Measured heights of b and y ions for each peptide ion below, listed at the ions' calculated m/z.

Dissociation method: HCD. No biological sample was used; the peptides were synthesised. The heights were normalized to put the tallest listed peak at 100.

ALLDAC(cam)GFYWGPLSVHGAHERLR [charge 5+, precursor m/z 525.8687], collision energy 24
175.119	2	y1
185.128	27	b2
298.213	2	b3
413.239	6	b4
419.736	8	y7²⁺
457.925	57	y12³⁺
476.932	100	y13³⁺
484.277	5	b5
488.265	17	y8²⁺
537.799	10	y9²⁺
538.959	59	y14³⁺
581.315	38	y10²⁺
593.313	27	y15³⁺
637.857	16	y11²⁺
642.336	4	y16³⁺
644.307	6	b6
661.343	4	y17³⁺
686.384	37	y12²⁺
701.329	17	b7
714.687	5	y18³⁺
714.895	98	y13²⁺
738.366	7	y19³⁺
807.934	20	y14²⁺
848.397	17	b8
889.466	6	y15²⁺
1011.460	6	b9

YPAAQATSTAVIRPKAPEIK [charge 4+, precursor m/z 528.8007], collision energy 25
147.113	6	y1
260.197	26	y2
261.123	8	b2
279.168	2	y5²⁺
332.160	2	b3
384.248	4	y10³⁺
403.198	4	b4
407.927	8	y11³⁺
441.610	20	y12³⁺
469.793	2	y8²⁺
470.621	15	y13³⁺
486.292	4	y4
504.303	10	y14³⁺
526.335	34	y9²⁺
527.982	5	y15³⁺
531.256	21	b5
575.869	69	y10²⁺
594.348	2	y17³⁺
602.293	32	b6
611.388	96	y11²⁺
618.027	7	y18³⁺
650.377	30	y19³⁺
661.911	67	y12²⁺
703.341	8	b7
705.427	100	y13²⁺
755.951	27	y14²⁺
782.477	4	y7
790.373	5	b8
791.470	12	y15²⁺
855.499	2	y16²⁺
891.018	2	y17²⁺
891.421	4	b9
962.458	3	b10

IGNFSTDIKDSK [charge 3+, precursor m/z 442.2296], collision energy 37
147.113	28	y1
171.113	27	b2
175.090	7	y3²⁺
234.145	100	y2
285.156	10	b3
295.679	8	y5²⁺
349.172	50	y3
353.193	1	y6²⁺
403.716	6	y7²⁺
432.224	1	b4
447.232	7	y8²⁺
477.267	61	y4
520.767	4	y9²⁺
590.351	45	y5
705.378	30	y6
735.331	1	b7
806.425	40	y7
893.457	52	y8
1040.526	9	y9

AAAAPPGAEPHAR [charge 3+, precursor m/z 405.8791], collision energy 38
143.081	96	b2
175.119	60	y1
214.119	65	b3
240.638	21	y4²⁺
246.156	11	y2
369.188	11	y7²⁺
383.215	14	y3
417.714	65	y8²⁺
466.241	29	y9²⁺
480.268	100	y4
609.310	10	y5
680.347	22	y6
737.369	85	y7
834.422	78	y8

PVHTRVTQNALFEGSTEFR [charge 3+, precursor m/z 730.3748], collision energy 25
175.119	15	y1
460.259	11	b8²⁺
486.725	8	y8²⁺
517.281	34	b9²⁺
552.799	100	b10²⁺
609.341	40	b11²⁺
682.875	20	b12²⁺
696.331	44	y6
747.397	9	b13²⁺
825.374	33	y7
928.469	11	y16²⁺
972.442	70	y8
996.998	22	y17²⁺
1085.526	23	y9
1104.591	7	b10
1217.675	16	b11

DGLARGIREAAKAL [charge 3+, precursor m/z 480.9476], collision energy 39
132.102	72	y1
173.056	6	b2
203.139	29	y2
286.140	11	b3
331.234	2	y3
357.177	2	b4
402.271	1	y4
420.246	10	b8²⁺
464.782	1	y9²⁺
484.767	14	b9²⁺
513.278	5	b5
520.286	20	b10²⁺
555.804	31	b11²⁺
578.352	1	y11²⁺
619.852	100	b12²⁺
634.893	1	y12²⁺
655.370	12	b13²⁺
663.404	1	y13²⁺
683.383	3	b7
1039.564	1	b10
1110.601	1	b11

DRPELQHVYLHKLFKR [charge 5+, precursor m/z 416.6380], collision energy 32
175.119	100	y1
272.135	37	b2
303.214	11	y2
346.234	15	y5²⁺
414.764	37	y6²⁺
438.720	12	b7²⁺
447.603	18	y10³⁺
450.282	30	y3
498.231	40	b4
552.837	22	y8²⁺
563.366	42	y4
602.372	26	y9²⁺
603.349	9	y14³⁺
611.315	10	b5
670.901	8	y10²⁺
691.461	27	y5
828.520	8	y6

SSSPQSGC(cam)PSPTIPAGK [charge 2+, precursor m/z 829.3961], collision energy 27
147.113	2	y1
204.134	7	y2
275.171	2	y3
372.224	100	y4
485.308	3	y5
487.215	2	b5
574.247	2	b6
683.409	8	y7
698.848	59	y14²⁺
742.364	11	y15²⁺
770.441	2	y8
791.299	9	b8
867.493	27	y9
975.384	5	b10
1027.524	5	y10
1084.546	9	y11
1171.578	11	y12
1173.484	2	b12
1286.568	19	b13
1299.636	2	y13
1396.689	3	y14

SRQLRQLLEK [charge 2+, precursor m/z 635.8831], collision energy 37
147.113	83	y1
244.140	32	b2
276.155	46	y2
321.196	33	b5²⁺
372.199	16	b3
385.225	31	b6²⁺
389.239	25	y3
441.767	42	b7²⁺
485.283	13	b4
498.309	46	b8²⁺
562.830	100	b9²⁺
630.382	14	y5
641.384	22	b5
882.527	10	b7
1027.626	42	y8

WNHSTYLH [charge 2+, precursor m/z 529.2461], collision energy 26
156.077	100	y1
269.161	11	y2
301.130	19	b2
379.185	71	y6²⁺
432.224	4	y3
436.206	28	y7²⁺
438.188	16	b3
525.220	4	b4
533.272	7	y4
620.304	29	y5
626.268	1	b5
757.363	54	y6
789.331	10	b6
871.406	10	y7
902.416	32	b7

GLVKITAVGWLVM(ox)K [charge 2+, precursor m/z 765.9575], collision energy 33
147.113	100	y1
171.113	30	b2
270.181	33	b3
294.148	66	y2
393.217	43	y3
398.276	10	b4
506.301	18	y4
511.360	66	b5
612.408	25	b6
631.370	30	y11²⁺
680.905	24	y12²⁺
683.445	9	b7
692.380	8	y5
749.401	43	y6
782.513	17	b8
839.535	17	b9
848.470	25	y7
919.507	27	y8
1020.555	74	y9
1025.614	8	b10
1133.639	44	y10
1138.698	10	b11
1261.734	8	y11

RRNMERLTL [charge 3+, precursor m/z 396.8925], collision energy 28
132.102	100	y1
157.108	39	b2²⁺
214.130	36	b3²⁺
233.150	33	y2
502.335	24	y4
631.377	36	y5
762.418	30	y6
876.461	24	y7

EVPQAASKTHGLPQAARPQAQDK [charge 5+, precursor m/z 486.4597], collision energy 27
147.113	26	y1
229.118	21	b2
343.677	16	y6²⁺
403.883	96	y11³⁺
457.246	27	y8²⁺
461.235	8	y4
492.765	89	y9²⁺
556.794	27	y10²⁺
605.320	100	y11²⁺
611.662	11	y17³⁺
635.341	16	y18³⁺
659.020	97	y19³⁺
686.347	26	y6
690.373	12	y13²⁺
701.707	12	y20³⁺